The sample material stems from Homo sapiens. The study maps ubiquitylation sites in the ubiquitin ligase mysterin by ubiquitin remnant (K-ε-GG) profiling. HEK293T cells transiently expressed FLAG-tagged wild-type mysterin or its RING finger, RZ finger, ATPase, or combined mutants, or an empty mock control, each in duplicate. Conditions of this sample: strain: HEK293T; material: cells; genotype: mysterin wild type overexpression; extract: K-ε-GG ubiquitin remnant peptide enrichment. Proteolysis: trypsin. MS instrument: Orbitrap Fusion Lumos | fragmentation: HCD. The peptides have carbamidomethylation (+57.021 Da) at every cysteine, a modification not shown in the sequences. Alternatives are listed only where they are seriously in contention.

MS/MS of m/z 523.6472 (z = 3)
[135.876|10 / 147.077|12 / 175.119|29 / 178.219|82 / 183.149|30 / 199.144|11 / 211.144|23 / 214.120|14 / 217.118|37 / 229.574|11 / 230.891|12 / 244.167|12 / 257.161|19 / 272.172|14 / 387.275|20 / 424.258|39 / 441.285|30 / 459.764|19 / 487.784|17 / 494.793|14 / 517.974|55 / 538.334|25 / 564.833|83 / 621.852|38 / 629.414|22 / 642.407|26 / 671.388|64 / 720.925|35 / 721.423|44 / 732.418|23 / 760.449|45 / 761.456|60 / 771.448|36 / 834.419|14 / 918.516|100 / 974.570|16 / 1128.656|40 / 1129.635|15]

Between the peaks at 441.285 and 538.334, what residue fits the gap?
The difference is 97.049, which corresponds to proline (P), residue mass 97.053.

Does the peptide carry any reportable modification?
Yes, the peptide is modified: a diglycine remnant of ubiquitin on K9.

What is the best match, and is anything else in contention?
{"KVVNPLFEK[GG]RPK": "very likely, 95%", "KVVNPLFEKRPK[GG]": "long shot, 5%"}
The site of the modification is ambiguous.

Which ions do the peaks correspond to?
199.144 int(VV), 211.144 b2-NH3+, 214.120 int(VN), 244.167 y2+, 424.258 b4-NH3+, 441.285 b4+, 459.764 y6++, 517.974 precursor-NH3+++, 538.334 b5+, 564.833 y8++, 621.852 y9++, 642.407 y4+, 671.388 y10++, 720.925 y11++, 721.423 y11++ M+1, 771.448 y5+, 918.516 y6+, 1128.656 y8+

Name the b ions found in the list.
b4 and b5.

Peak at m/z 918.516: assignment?
The ion y6+ gives the peak at m/z 918.516; it corresponds to the last 6 residues (FEKRPK), charge 1+.

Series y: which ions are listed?
y2, y4, y5, y6, y8, y9, y10 and y11.